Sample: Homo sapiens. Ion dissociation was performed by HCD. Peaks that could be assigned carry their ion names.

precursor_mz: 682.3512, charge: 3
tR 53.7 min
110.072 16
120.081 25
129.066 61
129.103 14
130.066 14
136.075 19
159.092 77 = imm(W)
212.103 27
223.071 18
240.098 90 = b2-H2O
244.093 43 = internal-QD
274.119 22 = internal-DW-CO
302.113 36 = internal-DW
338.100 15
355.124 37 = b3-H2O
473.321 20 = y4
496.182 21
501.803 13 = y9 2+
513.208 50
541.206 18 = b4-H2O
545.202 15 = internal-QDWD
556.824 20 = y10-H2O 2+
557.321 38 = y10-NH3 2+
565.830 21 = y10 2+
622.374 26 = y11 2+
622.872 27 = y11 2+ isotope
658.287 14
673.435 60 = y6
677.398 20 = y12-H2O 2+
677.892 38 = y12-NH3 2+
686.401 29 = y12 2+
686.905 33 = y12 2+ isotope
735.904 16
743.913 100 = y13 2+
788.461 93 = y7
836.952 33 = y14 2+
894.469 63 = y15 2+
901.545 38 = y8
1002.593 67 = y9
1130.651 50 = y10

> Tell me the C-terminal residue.
Glycine [G].

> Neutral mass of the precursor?
A neutral mass of 2044.032 Da follows from (m/z − 1.00728) × 3.

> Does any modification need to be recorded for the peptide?
Modifications to report: none.

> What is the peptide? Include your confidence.
EQDWDQIQTIDSLLRKG (0.90)

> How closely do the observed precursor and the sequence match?
By calculation the m/z is 682.3481, which means an error of +4.5 ppm.